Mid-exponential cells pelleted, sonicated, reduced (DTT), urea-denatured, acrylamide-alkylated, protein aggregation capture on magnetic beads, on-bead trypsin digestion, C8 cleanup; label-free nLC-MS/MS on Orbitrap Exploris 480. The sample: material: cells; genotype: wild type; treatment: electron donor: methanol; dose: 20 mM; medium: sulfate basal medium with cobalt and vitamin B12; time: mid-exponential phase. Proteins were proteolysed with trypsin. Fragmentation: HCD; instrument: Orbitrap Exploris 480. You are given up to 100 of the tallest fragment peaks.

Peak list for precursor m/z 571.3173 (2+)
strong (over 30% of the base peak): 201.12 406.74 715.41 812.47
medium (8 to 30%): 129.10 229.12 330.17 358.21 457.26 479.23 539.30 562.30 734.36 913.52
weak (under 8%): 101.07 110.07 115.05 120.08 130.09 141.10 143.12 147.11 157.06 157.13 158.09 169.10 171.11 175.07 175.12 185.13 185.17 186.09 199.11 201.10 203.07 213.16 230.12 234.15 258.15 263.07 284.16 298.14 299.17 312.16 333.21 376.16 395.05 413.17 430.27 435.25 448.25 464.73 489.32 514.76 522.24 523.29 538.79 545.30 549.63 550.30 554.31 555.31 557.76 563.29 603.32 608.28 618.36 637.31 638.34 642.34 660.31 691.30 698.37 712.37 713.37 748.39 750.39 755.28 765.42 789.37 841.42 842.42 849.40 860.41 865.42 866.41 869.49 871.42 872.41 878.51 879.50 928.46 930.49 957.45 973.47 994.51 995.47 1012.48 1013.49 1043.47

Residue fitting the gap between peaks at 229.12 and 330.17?
The spacing comes out at 101.05. That corresponds to threonine (T), residue mass 101.05.

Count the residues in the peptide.
It has 10 residues.

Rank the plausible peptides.
DITPPESVKR
Estimated probability: 99%

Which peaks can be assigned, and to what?
y1-NH3 = 158.09; internal TP-CO = 171.11; y1 = 175.12; internal TP = 199.11; a2 = 201.12; b2 = 229.12; b3-H2O = 312.16; b3 = 330.17; y6++ = 358.21; y7++ = 406.74; y8-H2O++ = 448.25; y8++ = 457.26; y4 = 489.32; y5 = 618.36; y6 = 715.41; y7 = 812.47; y8 = 913.52
Further peaks fit a co-eluting peptide: IVTEHMPVSK/2 at m/z 570.82, with y1 = 147.11; b2 = 213.16; y2 = 234.15; y3 = 333.21; y4 = 430.27; y6 = 698.37; y8 = 928.46; b9 = 994.51